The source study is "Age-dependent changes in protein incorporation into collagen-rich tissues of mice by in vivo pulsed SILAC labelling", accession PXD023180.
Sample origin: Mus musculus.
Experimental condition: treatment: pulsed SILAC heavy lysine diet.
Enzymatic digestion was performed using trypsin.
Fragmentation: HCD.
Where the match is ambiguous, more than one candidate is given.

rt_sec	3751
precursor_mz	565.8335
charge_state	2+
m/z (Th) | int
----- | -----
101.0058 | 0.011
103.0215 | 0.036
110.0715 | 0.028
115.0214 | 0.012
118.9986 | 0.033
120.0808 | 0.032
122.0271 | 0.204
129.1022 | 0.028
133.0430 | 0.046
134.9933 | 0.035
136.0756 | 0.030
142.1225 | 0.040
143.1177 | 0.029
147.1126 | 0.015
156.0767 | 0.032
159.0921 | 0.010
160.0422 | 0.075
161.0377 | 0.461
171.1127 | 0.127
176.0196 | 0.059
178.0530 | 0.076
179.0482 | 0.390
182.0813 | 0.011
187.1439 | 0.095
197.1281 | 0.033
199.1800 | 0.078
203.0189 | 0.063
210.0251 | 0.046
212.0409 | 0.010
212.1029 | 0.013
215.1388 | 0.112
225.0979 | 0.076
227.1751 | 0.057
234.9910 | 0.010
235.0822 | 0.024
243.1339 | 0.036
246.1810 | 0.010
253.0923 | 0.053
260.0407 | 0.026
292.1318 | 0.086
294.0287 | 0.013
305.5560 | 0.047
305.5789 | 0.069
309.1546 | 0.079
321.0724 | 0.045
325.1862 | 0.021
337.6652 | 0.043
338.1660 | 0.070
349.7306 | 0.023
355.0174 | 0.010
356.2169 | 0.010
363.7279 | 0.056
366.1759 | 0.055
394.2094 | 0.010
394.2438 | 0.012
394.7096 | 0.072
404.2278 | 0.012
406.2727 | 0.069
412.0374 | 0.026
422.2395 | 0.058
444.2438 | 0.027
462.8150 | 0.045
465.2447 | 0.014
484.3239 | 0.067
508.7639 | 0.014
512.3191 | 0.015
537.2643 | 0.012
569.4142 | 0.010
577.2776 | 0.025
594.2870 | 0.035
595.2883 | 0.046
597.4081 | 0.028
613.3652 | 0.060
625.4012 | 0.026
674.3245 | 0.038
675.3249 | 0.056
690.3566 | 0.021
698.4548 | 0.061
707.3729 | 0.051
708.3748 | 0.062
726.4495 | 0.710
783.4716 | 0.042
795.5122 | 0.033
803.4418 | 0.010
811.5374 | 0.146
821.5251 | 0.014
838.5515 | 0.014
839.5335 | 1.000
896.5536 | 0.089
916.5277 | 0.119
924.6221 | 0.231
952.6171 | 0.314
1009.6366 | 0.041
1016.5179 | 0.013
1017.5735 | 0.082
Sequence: ITLRLELLGC, probability 99%
PTMs: none
Chemical formula: C50H91N13O14S
Mass error: -0.4 ppm
Matched intensity: 66%
Backbone bonds with an ion: 9 of 9
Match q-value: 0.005
Species: Mus musculus
Neutral mass: 1129.652 Da
Peak assignments: y1 at 122.0271 | LG-CO internal at 143.1177 | y2-H2O at 161.0377 | LG internal at 171.1127 | y2 at 179.0482 | a2 at 187.1439 | b2-H2O at 197.1281 | LL-CO internal at 199.1800 | b2 at 215.1388 | LL internal at 227.1751 | LE internal at 243.1339 | y3 at 292.1318 | LEL internal at 356.2169 | b6^2 at 363.7279 | b4 at 484.3239 | LRLE internal at 512.3191 | a5 at 569.4142 | b5 at 597.4081 | a6 at 698.4548 | b6 at 726.4495 | y7 at 803.4418 | a7 at 811.5374 | b7-H2O at 821.5251 | b7 at 839.5335 | y8 at 916.5277 | a8 at 924.6221 | b8 at 952.6171 | b9 at 1009.6366 | y9 at 1017.5735